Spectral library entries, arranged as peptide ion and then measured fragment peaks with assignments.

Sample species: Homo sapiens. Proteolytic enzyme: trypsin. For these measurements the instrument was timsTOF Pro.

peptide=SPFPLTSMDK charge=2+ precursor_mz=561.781
217.1366 (6) 227.0738 (2) 244.1169 (3) 244.1317 (3) [y2-18] 245.1308 (4) [internal-PF]
272.1859 (2) 295.1436 (3) 314.1541 (4) [b3-18] 327.1711 (2) 332.1614 (3) [b3]
337.1863 (3) 376.1530 (2) [y3-17] 381.2137 (5) 393.1845 (6) [y3] 394.1776 (3)
394.1990 (2) 396.2016 (8) [y7^2+] 399.2219 (5) [internal-PLTS] 407.2328 (3) 411.2065 (3) [b4-18]
412.1778 (3) 414.2451 (3) 414.7491 (4) 420.6764 (2) 454.2687 (10)
460.2388 (3) 470.2380 (3) 475.7018 (2) 480.2121 (10) [y4] 482.2563 (3)
487.2993 (2) 487.7733 (2) 500.6783 (2) 512.2525 (7) 516.2845 (2)
520.7336 (3) 528.2826 (2) 530.2715 (4) 530.2880 (4) 532.2716 (3)
533.2674 (3) 538.2758 (3) 542.2967 (3) [b5] 548.2448 (3) 570.2913 (3)
576.2717 (3) 577.2770 (6) 577.3159 (3) 581.2620 (43) [y5] 584.2878 (2)
591.2468 (3) 600.3859 (5) 605.3339 (2) 614.8226 (3) 620.2991 (2)
627.2963 (4) 630.3421 (2) 631.8616 (4) 645.2918 (12) [internal-PLTSMD] 648.3647 (4)
658.3322 (2) 662.3156 (3) 663.3037 (6) 676.3416 (5) [y6-18] 679.3473 (3)
689.3459 (3) 694.3410 (26) [y6] 696.3441 (3) 698.3497 (3) 706.3058 (3)
737.4533 (10) 738.4667 (7) 750.3830 (3) 768.4011 (5) 773.3835 (6) [y7-18]
791.3988 (100) [y7] 792.3547 (3) 793.3907 (14) 804.4098 (4) 807.3967 (3)
810.3711 (3) 814.4730 (6) 815.4700 (9) 821.3486 (4) 826.4745 (7)
827.4807 (8) 833.4284 (3) 844.4069 (3) 851.5519 (3) 879.4805 (2)
880.4167 (3) 881.4620 (3) 911.4756 (2) 920.4354 (4) 922.4479 (2)
938.4674 (31) [y8] 961.4777 (3) 976.4951 (2) 996.5635 (6) 1059.5601 (4)
Estimated confidence: secure

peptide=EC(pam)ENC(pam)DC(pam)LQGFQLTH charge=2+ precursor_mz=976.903
223.1001 (7) 244.1341 (5) 249.1280 (6) 257.1267 (9) [y2] 276.0950 (6)
284.1213 (6) 286.0827 (10) [b2-18] 286.1013 (6) 328.1129 (6) 328.1243 (7)
331.1609 (5) 370.2111 (18) [y3] 387.1835 (6) 433.1390 (11) [b3] 468.1722 (6)
480.2484 (5) 481.2444 (14) [y4-17] 485.1523 (7) 498.2625 (19) [y4] 498.2784 (5)
501.1743 (7) 514.2157 (7) 529.1827 (6) 529.2007 (6) 533.1621 (11)
533.2222 (6) 547.1921 (13) 550.1899 (6) 561.2284 (5) 578.1600 (5)
588.2727 (7) 611.2459 (8) 624.3773 (14) 624.3970 (7) 640.2708 (8)
645.3359 (24) [y5] 656.2956 (5) 673.3155 (5) 674.2601 (6) 684.3436 (7) [y6-18]
693.2357 (12) 695.3119 (6) 696.1951 (5) 702.3577 (100) [y6] 703.2219 (30) [b5-18]
705.2702 (8) 714.3032 (9) 719.2944 (6) 735.3439 (6) 760.8352 (11) [y12^2+]
788.8799 (7) 791.3630 (6) 801.2166 (14) 801.3585 (9) 804.8851 (7)
805.3105 (6) 813.3906 (20) [y7-17] 818.2429 (6) [b6-18] 819.9119 (6) 830.4176 (43) [y7]
851.3800 (6) 865.3868 (6) 873.3260 (10) 875.0735 (6) 876.3760 (6)
883.9439 (19) 897.4271 (7) 898.3799 (8) 907.3715 (6) 931.9252 (7)
943.4999 (21) [y8] 943.5226 (7) 944.5067 (23) [y8 M+1] 959.3854 (5) 967.4197 (8)
967.9001 (5) [parent-18^2+] 968.3403 (5) 968.3888 (18) [parent-17^2+] 969.3776 (6) 978.5167 (6)
979.3872 (6) 980.4894 (5) 980.5185 (27) 981.4495 (9) 982.5184 (20)
989.9675 (7) 990.0120 (7) 1000.3394 (5) 1002.3531 (9) 1029.4650 (6)
1095.4021 (5) 1106.3679 (7) [b8-17] 1117.5411 (13) [y9] 1125.3784 (6) 1155.6125 (9)
1221.6051 (5) 1233.5603 (9) 1368.7057 (6) 1555.6694 (5) 1569.7688 (6)
Estimated confidence: secure

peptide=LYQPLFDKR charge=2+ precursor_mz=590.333
227.1757 (4) 237.1337 (4) 249.1641 (7) [a2] 255.1532 (5) 268.1837 (5)
276.1707 (3) 277.1564 (3) [b2] 278.1151 (4) 283.1418 (4) 298.0987 (4)
303.2185 (5) [y2] 304.2172 (4) 308.1697 (6) 312.1561 (4) 313.1511 (5)
317.1779 (3) 344.6920 (6) 388.7315 (7) 393.7216 (7) 405.2073 (5) [b3]
405.2231 (4) 418.2457 (7) [y3] 435.2341 (3) 437.2138 (4) 441.2163 (3)
443.2559 (8) [y7-18^2+] 443.7392 (5) [y7-17^2+] 444.2418 (10) 452.2597 (6) [y7^2+] 459.2699 (5)
460.7398 (4) 464.2826 (5) 472.2659 (3) 474.7663 (4) 477.7542 (7)
494.2694 (4) [b8-18^2+] 504.2829 (4) [internal-LFDK] 522.2987 (3) 524.2800 (6) 525.3098 (3)
532.8048 (3) 533.2803 (4) 533.2984 (5) 548.2816 (3) [y4-17] 556.3311 (7)
565.3043 (14) [y4] 567.2960 (3) 571.3223 (8) 577.2834 (4) 580.8277 (4)
582.3440 (4) 609.3237 (3) 618.3667 (3) 621.3762 (3) 638.3273 (3)
641.3571 (3) 646.3628 (3) 661.3389 (6) 661.3672 (3) [y5-17] 678.3889 (5) [y5]
684.4207 (5) 708.3712 (7) 710.3345 (5) 715.4044 (4) 747.4048 (3)
758.4162 (6) [y6-17] 760.2874 (6) 760.4261 (4) 774.3209 (3) 775.4464 (100) [y6]
777.4367 (3) 779.4513 (4) 791.4073 (3) 818.3867 (3) 818.4182 (4)
821.4519 (4) 824.4280 (3) 826.4648 (3) 837.4823 (3) 845.4573 (3)
849.4659 (3) 851.5333 (3) 866.5247 (4) 882.5058 (5) 885.4954 (10) [y7-18]
886.4693 (7) [y7-17] 887.4838 (5) 889.4210 (3) 903.4789 (4) 903.5037 (7) [y7]
905.5002 (7) 906.9454 (3) 1008.5211 (3) 1010.5388 (3) 1022.4865 (3)
1049.5339 (3) [y8-17] 1065.4823 (3) 1066.5549 (3) [y8] 1068.5476 (3) 1082.5800 (4)
Estimated confidence: secure